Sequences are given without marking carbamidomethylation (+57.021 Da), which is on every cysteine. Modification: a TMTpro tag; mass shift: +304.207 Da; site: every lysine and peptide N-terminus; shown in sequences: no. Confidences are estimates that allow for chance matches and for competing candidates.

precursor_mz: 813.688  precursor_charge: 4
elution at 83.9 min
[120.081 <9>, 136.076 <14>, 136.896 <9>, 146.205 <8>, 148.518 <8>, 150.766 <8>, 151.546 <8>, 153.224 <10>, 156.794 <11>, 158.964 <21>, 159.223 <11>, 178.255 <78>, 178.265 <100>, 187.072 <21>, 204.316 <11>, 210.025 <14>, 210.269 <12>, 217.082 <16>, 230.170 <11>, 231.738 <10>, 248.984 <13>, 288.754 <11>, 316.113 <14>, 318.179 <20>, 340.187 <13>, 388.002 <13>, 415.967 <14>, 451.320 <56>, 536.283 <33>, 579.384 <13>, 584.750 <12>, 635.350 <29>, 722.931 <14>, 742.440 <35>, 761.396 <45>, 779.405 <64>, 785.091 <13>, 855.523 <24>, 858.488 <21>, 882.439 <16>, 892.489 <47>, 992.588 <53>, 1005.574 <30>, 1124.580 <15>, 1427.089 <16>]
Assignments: y1 +K (451.320), y2 +Q (579.384), y3 +Y (742.440), y4 +L (855.523), y5 +H (992.588), y9^2 (722.931), y12^2 +SPS (858.488), b2 +CA (536.283), b3 +V (635.350), b5 +GS (779.405), b6 +I (892.489), b7 +L (1005.574), b5-18 (761.396), internal-EG (187.072), internal-SE (217.082), internal-EGE (316.113), internal-PEL (340.187), immonium Y (136.076)
Suggested sequence: CAVGSILSEGEESPSPELIHLYQK
Certainty: 0.99
Modified residues: only the fixed ones | Chemical formula: C131[13C]14H233N31[15N]4O46S | Calculated mass: 3250.7041 Da | Intensity explained: 53% | Source protein: Testis-expressed protein 264 homolog (Tex264, E9Q137) | Protein's organism: Mus musculus

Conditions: The sample under study is from Mus musculus. Conditions of this sample: material: heart. Digestion enzyme: trypsin. The instrument in this experiment was Orbitrap Fusion Lumos; ions were fragmented by HCD.